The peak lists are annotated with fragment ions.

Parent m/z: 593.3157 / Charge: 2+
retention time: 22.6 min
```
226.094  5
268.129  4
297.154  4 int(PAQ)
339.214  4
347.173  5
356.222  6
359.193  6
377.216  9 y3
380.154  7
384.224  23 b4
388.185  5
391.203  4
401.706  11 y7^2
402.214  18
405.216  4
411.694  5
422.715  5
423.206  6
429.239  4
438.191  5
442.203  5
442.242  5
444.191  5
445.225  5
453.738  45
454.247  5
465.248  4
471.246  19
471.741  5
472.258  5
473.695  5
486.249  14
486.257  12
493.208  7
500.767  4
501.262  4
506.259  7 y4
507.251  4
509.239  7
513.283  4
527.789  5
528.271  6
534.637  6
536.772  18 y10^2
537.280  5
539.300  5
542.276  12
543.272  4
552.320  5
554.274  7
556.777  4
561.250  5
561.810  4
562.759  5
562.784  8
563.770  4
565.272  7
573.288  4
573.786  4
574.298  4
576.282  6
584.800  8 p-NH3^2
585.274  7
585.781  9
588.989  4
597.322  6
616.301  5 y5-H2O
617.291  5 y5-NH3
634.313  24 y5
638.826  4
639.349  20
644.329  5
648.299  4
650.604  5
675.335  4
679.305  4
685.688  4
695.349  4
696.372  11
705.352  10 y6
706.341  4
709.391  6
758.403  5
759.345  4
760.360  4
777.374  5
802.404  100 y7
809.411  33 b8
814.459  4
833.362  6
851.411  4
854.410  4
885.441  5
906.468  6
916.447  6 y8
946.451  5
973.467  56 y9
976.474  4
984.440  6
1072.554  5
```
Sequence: IVGNPAQETTR
Estimated confidence: 99%
Monoisotopic mass: 1184.6149 Da
Mass error: +1.6 ppm
Matched intensity: 37%
Bond coverage: 8 of 10
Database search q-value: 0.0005
Species: Phocaeicola dorei
Stretches of unproven order: T9-R11

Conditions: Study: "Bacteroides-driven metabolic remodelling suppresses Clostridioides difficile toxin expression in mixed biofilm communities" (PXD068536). The analysed material came from Phocaeicola dorei CL02T00C15. The sample: strain: CL02T00C15; medium: SAB+ broth. The proteins were cleaved with trypsin. Instrument of acquisition: timsTOF Pro.